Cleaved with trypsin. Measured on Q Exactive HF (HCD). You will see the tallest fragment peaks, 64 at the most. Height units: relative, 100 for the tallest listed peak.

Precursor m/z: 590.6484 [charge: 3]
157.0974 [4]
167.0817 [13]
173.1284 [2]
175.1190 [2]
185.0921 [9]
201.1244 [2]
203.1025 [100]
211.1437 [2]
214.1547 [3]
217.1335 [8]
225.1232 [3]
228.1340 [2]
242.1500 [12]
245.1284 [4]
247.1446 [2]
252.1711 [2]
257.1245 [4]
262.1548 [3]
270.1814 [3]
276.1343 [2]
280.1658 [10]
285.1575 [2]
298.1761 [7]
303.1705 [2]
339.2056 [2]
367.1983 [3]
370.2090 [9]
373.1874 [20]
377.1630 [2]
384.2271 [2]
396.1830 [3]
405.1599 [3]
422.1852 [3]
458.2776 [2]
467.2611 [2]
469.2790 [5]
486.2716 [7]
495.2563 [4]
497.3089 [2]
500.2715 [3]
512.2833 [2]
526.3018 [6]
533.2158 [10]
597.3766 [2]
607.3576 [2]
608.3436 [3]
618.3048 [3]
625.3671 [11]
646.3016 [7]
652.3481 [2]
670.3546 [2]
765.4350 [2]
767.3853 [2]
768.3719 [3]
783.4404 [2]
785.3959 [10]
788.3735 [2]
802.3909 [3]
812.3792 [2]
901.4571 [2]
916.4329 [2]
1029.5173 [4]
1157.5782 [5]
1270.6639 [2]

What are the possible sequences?
IQQVGVC[Carbamidomethyl]PFQIPSIPS
Estimated confidence: 0.99

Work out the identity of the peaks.
157.0974 (internal-VG); 173.1284 (internal-SI-28); 185.0921 (y2-18); 201.1244 (internal-SI); 203.1025 (y2); 211.1437 (internal-IP); 214.1547 (a2); 217.1335 (internal-PF-28); 225.1232 (b2-17); 228.1340 (internal-QV); 242.1500 (b2); 245.1284 (internal-PF); 257.1245 (internal-QQ); 276.1343 (internal-FQ); 285.1575 (internal-QVG); 298.1761 (y3-18); 339.2056 (internal-QIP); 370.2090 (b3); 373.1874 (internal-PFQ); 384.2271 (internal-QVGV); 405.1599 (internal-C[Carbamidomethyl]PF); 469.2790 (b4); 486.2716 (internal-PFQI); 500.2715 (y5); 526.3018 (b5); 533.2158 (internal-C[Carbamidomethyl]PFQ); 597.3766 (a6); 607.3576 (b6-18); 608.3436 (b6-17); 625.3671 (b6); 670.3546 (internal-PFQIPS); 767.3853 (b7-18); 768.3719 (b7-17); 785.3959 (b7); 1029.5173 (b9); 1157.5782 (b10); 1270.6639 (b11)

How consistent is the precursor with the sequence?
theoretical_mz=590.6467; error=+2.9 ppm.

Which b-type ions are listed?
b2, b3, b4, b5, b6, b7, b9, b10 and b11.

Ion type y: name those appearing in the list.
y2 and y5.

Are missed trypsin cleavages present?
No missed sites.